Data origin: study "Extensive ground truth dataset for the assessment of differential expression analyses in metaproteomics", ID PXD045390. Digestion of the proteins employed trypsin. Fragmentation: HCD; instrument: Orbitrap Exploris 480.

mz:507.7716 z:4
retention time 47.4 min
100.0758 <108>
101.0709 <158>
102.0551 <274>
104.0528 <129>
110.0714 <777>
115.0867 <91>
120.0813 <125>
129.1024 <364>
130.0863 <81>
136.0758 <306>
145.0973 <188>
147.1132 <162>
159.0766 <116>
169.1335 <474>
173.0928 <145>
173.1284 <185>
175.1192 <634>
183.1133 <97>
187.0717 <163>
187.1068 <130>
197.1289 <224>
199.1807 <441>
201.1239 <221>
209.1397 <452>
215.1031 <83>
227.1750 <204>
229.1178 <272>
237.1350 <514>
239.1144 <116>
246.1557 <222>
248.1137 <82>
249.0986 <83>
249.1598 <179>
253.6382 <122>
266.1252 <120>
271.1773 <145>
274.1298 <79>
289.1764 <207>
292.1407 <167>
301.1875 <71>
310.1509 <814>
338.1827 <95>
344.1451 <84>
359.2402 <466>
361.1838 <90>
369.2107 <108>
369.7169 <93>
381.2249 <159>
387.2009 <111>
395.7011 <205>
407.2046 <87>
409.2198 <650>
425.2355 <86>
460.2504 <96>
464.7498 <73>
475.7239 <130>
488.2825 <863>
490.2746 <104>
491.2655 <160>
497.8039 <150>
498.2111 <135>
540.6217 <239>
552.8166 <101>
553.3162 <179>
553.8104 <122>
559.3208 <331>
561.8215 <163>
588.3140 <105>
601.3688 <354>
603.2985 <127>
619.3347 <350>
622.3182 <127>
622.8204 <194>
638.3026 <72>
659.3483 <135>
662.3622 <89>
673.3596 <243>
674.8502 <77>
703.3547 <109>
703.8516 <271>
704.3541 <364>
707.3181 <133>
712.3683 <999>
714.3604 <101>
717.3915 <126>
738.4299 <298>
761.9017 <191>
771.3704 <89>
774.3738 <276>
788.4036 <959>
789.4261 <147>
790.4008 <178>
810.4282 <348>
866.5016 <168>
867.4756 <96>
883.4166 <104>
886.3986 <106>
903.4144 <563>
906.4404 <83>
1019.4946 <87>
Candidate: ATHVPVGEDQKQHLELAR
Chance of being right: 0.99
Formula: C87H142N28O28
Theoretical neutral mass: 2027.0548 Da
Explained intensity: 56%
Backbone bonds with an ion: 14 of 17
Observed mass: 2027.057 Da
Peak labels:
* 101.07 = Q immonium
* 102.06 = E immonium
* 110.07 = H immonium
* 145.10 = a2
* 159.08 = internal GE-28
* 169.13 = internal VP-28
* 173.09 = b2
* 175.12 = y1
* 187.07 = internal GE
* 197.13 = internal VP
* 209.14 = internal HV-28
* 237.14 = internal HV
* 239.11 = internal TH
* 246.16 = y2
* 253.64 = b5^2
* 266.13 = internal QH
* 292.14 = b3-18
* 301.19 = y5^2
* 310.15 = b3
* 338.18 = internal THV
* 359.24 = y3
* 369.72 = y6^2
* 381.22 = a4
* 387.20 = b8-18^2
* 409.22 = b4
* 425.24 = y7-17^2
* 464.75 = y16^4
* 488.28 = y4
* 540.62 = y14^3
* 552.82 = y9-18^2
* 561.82 = y9^2
* 601.37 = y5
* 619.33 = y10^2
* 662.36 = b7
* 674.85 = y11-18^2
* 703.85 = y12-17^2
* 704.35 = y12-17^2+i
* 712.37 = y12^2
* 714.36 = b13^2
* 738.43 = y6
* 761.90 = y13^2
* 810.43 = y14^2
* 906.44 = b9